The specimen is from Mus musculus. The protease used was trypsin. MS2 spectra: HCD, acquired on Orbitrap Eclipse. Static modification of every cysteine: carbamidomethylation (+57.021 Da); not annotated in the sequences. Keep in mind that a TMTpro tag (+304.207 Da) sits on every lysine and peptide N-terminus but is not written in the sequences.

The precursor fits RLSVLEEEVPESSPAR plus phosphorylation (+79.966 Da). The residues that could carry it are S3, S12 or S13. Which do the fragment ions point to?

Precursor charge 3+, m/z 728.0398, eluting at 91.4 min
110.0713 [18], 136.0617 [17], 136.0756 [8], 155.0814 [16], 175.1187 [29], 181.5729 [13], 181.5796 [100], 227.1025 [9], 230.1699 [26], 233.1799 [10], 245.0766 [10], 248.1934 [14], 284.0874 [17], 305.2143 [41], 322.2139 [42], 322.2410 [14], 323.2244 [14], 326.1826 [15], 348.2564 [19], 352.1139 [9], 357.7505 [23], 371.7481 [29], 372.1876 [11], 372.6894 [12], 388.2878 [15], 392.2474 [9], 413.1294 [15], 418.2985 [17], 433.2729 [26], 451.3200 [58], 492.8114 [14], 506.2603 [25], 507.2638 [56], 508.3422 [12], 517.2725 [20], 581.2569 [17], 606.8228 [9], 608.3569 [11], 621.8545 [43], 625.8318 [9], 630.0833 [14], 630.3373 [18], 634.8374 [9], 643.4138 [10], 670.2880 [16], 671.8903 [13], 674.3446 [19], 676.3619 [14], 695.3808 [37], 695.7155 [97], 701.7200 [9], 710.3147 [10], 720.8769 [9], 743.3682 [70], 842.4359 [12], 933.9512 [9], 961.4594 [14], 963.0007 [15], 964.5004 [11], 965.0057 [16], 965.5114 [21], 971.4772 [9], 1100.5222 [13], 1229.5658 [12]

Position of the modification: S3. Written out: RLS(ph)VLEEEVPESSPAR. A modification at S3 accounts for y5 at 517.2725, y7 at 743.3682 and y10 at 1100.5222, whereas one at S12 does not. The assignment to S3 agrees with y5 at 517.2725, y7 at 743.3682 and y10 at 1100.5222, while the assignment to S13 does not.

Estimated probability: 0.99
Peak labels: y7 (743.3682); b8-98^2 (621.8545); b3-98^2 (322.2139); tag ion (305.2143); precursor-98^3 (695.3808); y1 (175.1187); b4-98^2 (371.7481); y5 (517.2725); y3-17 (326.1826); b6-98^2 (492.8114); y10 (1100.5222); y11 (1229.5658); y8 (842.4359); y7^2 (372.1876); y9 (971.4772)